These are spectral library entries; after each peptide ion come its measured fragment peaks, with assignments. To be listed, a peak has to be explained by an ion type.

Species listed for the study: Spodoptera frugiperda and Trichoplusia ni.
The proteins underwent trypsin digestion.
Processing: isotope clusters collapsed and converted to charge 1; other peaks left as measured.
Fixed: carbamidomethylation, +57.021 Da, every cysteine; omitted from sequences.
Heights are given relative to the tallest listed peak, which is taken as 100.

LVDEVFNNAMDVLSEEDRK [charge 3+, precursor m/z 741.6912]
2010.915 6% (y17)
1766.843 4% (y15)
1667.770 13% (y14)
1650.746 5% (y14-NH3)
1520.698 11% (y13)
1406.652 11% (y12)
1292.614 18% (y11)
1221.581 37% (y10)
1090.536 28% (y9)
1072.528 5% (y9-H2O)
975.510 24% (y8)
876.441 31% (y7)
858.426 4% (y7-H2O)
763.358 38% (y6)
745.343 6% (y6-H2O)
676.327 8% (y5)
547.285 6% (y4)
457.227 17% (b4)
447.199 7% (internal FNNA)
443.214 8% (internal VDEV)
429.234 5% (a4)
418.244 6% (y3)
346.123 23% (internal SEE)
344.145 50% (internal VDE)
328.187 20% (b3)
303.214 21% (y2)
300.129 10% (internal NNA)
213.160 34% (b2)
185.165 100% (a2)
147.113 25% (y1)
130.086 13% (y1-NH3)
129.102 17% (y1-H2O)
120.081 39% (imm. F)
Assignment confidence: secure

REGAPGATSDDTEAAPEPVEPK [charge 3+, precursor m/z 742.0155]
1287.548 8% (b13)
1269.535 19% (b13-H2O)
1158.500 27% (b12)
1140.491 12% (b12-H2O)
1057.453 26% (b11)
942.431 15% (b10)
937.500 17% (y9)
866.462 23% (y8)
795.425 100% (y7)
639.322 31% (b7)
569.331 59% (y5)
414.210 49% (b4)
386.214 12% (a4)
355.198 18% (y3-H2O)
244.166 43% (y2)
147.113 41% (y1)
130.086 18% (y1-NH3)
129.103 37% (y1-H2O)
Assignment confidence: secure

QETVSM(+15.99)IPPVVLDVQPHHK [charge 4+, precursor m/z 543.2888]
1365.764 100% (y12)
1268.712 40% (y11)
1171.661 10% (y10)
1072.590 39% (y9)
973.520 37% (y8)
860.430 21% (y7)
745.410 27% (y6)
692.293 14% (b6)
674.278 55% (b6-H2O)
629.319 21% (y5-NH3)
621.361 70% (internal PPVVLD)
527.246 36% (b5-H2O)
524.308 19% (internal PVVLD)
518.286 91% (y4)
500.276 14% (y4-H2O)
440.211 14% (b4-H2O)
393.250 32% (internal PPVV)
372.177 19% (internal PHH)
342.127 12% (b3-NH3)
341.145 14% (b3-H2O)
296.196 42% (internal PVV)
294.181 32% (internal PPV)
284.172 57% (y2)
266.162 35% (y2-H2O)
147.113 41% (y1)
130.086 20% (y1-NH3)
129.102 53% (y1-H2O)
110.072 78% (imm. H)
Assignment confidence: secure

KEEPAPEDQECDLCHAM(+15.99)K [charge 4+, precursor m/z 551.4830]
1358.549 9% (y11-CH4SO)
1290.495 14% (y10-NH3)
1050.412 26% (y8)
890.387 9% (y7)
826.383 16% (y7-CH4SO)
775.354 16% (y6)
711.361 11% (y6-CH4SO)
662.275 17% (y5)
598.275 15% (y5-CH4SO)
555.278 100% (b5)
537.265 21% (b5-H2O)
527.283 12% (a5)
502.247 36% (y4)
484.234 41% (y4-H2O)
466.225 11% (b4-H2O)
387.187 71% (b3)
373.137 11% (internal EDQ)
369.174 25% (b3-H2O)
365.185 18% (y3)
355.126 9% (internal EDQ-H2O)
342.130 35% (internal PED)
301.187 14% (y3-CH4SO)
294.148 16% (y2)
258.145 12% (b2)
243.109 20% (y4-NH3²⁺)
240.134 14% (b2-H2O)
230.150 10% (a2)
185.092 21% (b3-H2O²⁺)
147.113 50% (y1)
133.043 22% (imm. C(cam))
130.087 34% (y1-NH3)
129.102 84% (y1-H2O)
110.072 67% (imm. H)
Assignment confidence: secure